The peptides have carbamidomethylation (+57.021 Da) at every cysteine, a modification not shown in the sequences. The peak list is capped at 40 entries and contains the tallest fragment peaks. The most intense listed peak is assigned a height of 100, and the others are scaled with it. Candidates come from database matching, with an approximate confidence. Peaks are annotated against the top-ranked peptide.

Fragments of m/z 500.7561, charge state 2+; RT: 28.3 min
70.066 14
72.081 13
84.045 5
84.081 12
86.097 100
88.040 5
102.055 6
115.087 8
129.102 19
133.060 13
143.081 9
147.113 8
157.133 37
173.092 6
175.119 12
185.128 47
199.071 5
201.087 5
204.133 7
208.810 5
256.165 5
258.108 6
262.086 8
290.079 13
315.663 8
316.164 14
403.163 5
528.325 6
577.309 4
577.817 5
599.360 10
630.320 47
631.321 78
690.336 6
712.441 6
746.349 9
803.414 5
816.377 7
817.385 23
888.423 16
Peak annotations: imm P at 70.066; imm E-18 at 84.045; imm L/I at 86.097; imm D at 88.040; imm E at 102.055; internal-AA-28 at 115.087; internal-AA at 143.081; a2 at 157.133; y1 at 175.119; b2 at 185.128; b3 at 256.165; internal-AAD at 258.108; y5^2 at 315.663; y5 at 630.320; y7 at 816.377
Best match: IAADPETQR
Chance of being right: 0.99
PTMs: none
Molecular formula: C41H69N13O16
Intensity explained: 51%

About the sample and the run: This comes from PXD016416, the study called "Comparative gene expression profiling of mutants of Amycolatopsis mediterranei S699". The sample was prepared from Amycolatopsis mediterranei S699. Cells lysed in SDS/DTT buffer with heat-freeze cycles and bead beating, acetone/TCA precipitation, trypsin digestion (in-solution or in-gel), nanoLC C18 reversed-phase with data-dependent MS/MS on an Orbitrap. Sample conditions: material: cells. Protease used: trypsin. MS used: Q Exactive.